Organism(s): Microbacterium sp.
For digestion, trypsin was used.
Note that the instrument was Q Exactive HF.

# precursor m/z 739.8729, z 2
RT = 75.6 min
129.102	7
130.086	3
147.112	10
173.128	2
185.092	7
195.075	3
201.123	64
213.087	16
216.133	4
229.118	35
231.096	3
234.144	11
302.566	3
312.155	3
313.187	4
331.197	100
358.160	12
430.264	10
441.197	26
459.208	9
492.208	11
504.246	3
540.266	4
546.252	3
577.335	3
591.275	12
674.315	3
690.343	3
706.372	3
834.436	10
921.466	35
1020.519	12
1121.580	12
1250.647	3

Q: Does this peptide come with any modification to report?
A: No reportable modification.

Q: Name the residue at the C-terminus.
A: Lysine, written K.

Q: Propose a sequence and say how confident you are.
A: DLETVSGAEFVPSK
Estimated confidence: almost certain

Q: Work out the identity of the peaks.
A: 129.10: y1-H2O, 130.09: y1-NH3, 147.11: y1, 185.09: PS internal, 201.12: a2, 213.09: ET-H2O internal, 216.13: y2-H2O, 229.12: b2, 231.10: ET internal, 234.14: y2, 313.19: y3-H2O, 331.20: y3, 358.16: b3, 430.26: y4, 441.20: b4-H2O, 459.21: b4, 540.27: b5-H2O, 577.34: y5, 706.37: y6, 834.44: y8, 921.47: y9, 1121.58: y11

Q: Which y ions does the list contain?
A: y1, y2, y3, y4, y5, y6, y8, y9 and y11.

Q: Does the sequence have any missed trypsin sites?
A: None were missed.

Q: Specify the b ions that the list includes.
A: b2, b3 and b4.

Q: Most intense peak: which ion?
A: m/z 331.197 is due to y3, that is, the last 3 residues (PSK), charge 1+.